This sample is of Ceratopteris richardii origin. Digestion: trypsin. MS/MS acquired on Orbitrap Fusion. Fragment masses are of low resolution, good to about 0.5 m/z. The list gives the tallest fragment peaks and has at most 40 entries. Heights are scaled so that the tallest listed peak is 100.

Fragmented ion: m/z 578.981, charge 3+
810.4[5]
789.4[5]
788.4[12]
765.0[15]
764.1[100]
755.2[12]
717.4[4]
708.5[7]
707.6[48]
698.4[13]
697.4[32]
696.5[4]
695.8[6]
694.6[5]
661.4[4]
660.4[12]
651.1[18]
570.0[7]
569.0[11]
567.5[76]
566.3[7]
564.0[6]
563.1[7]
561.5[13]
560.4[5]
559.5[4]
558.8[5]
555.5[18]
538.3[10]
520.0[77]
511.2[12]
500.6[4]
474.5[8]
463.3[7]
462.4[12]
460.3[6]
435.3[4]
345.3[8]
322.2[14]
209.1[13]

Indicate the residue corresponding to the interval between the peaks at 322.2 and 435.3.
Subtraction gives 113.1, which matches the residue mass of leucine or isoleucine (L/I) (113.1).

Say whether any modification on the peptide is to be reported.
No, there is none to report.

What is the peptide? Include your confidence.
1. AHLLFDLHQTVDGLR - 99%

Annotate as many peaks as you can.
* 345.3 = y3
* 460.3 = y4
* 660.4 = y6
* 788.4 = y7
* 520.0 = y9^2+
* 651.1 = y11^2+
* 707.6 = y12^2+
* 764.1 = y13^2+
* 555.5 = y14^3+
* 209.1 = b2
* 322.2 = b3
* 435.3 = b4
* 697.4 = b6
* 810.4 = b7
* 474.5 = b8^2+
* 538.3 = b9^2+
* 695.8 = b12^2+
* 661.4 = y6 isotope
* 698.4 = b6 isotope
* 789.4 = y7 isotope

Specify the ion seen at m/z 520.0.
At m/z 520.0 the ion is y9^2+, which denotes the last 9 residues (LHQTVDGLR), charge 2+.

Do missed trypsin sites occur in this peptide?
Count: 0.